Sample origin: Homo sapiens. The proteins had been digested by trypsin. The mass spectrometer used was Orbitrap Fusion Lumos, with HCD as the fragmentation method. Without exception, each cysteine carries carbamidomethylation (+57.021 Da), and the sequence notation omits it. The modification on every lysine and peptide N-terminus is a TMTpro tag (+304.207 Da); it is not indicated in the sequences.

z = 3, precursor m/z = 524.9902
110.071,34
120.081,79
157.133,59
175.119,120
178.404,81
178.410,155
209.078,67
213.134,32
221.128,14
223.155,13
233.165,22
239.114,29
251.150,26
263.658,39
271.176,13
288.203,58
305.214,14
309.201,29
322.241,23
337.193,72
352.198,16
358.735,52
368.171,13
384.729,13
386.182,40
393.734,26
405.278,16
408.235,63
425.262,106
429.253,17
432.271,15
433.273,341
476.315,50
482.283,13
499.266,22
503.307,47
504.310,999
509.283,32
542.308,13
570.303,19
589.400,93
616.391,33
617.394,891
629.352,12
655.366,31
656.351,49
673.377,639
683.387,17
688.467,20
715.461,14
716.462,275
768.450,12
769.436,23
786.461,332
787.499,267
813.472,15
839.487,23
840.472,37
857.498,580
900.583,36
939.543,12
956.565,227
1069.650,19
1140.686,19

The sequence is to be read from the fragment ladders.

Precursor (3+) at m/z 524.9902: neutral mass 1571.949 Da.

y series (read from the C-terminus; start 19.018, water plus a proton):
y1 175.119: +156.101 = R
y2 288.203: +113.084 = L/I
y3 425.262: +137.059 = H
y5 673.377: +248.115 = a gap (could be F + T, in either order)
y6 786.461: +113.084 = L/I
y7 857.498: +71.037 = A
y8 956.565: +99.067 = V
y9 1069.650: +113.085 = L/I
y10 1140.686: +71.036 = A
From the last y ion up to MH+: 432.27 = Q with the terminal +304.21

b ions, from the N-terminus, starting at a proton (1.007):
b1 433.273: +432.266 = Q with the terminal +304.21
b2 504.310: +71.037 = A
b3 617.394: +113.084 = L/I
b4 716.462: +99.068 = V
b5 787.499: +71.037 = A
b6 900.583: +113.084 = L/I

From these steps alone: QALVAL[248.115 Da]HLR. L stands for leucine or isoleucine, which have the same mass.

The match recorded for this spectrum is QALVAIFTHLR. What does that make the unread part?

FT weighs 248.116, for the gap of 248.115.
Calculated mass 1571.947 Da; observed 1571.949 Da.

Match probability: 99%
Peak assignments: imm H at 110.071; imm F at 120.081; y1 at 175.119; y3^2 at 213.134; int HL-CO at 223.155; int TH at 239.114; int HL at 251.150; y4^2 at 263.658; y2-NH3 at 271.176; y2 at 288.203; tag ion at 305.214; y5^2 at 337.193; int THL at 352.198; int FTH-H2O at 368.171; y6-H2O^2 at 384.729; int FTH at 386.182; y6^2 at 393.734; a1 at 405.278; y3-NH3 at 408.235; y3 at 425.262; y7^2 at 429.253; b1 at 433.273; a2 at 476.315; int IFTH at 499.266; b2 at 504.310; y4-NH3 at 509.283; a3 at 589.400; b3 at 617.394; y5-H2O at 655.366; y5-NH3 at 656.351; y5 at 673.377; a4 at 688.467; b4 at 716.462; y6-H2O at 768.450; y6-NH3 at 769.436; y6 at 786.461; b5 at 787.499; y7-H2O at 839.487; y7-NH3 at 840.472; y7 at 857.498; b6 at 900.583; y8-NH3 at 939.543; y8 at 956.565; y9 at 1069.650; y10 at 1140.686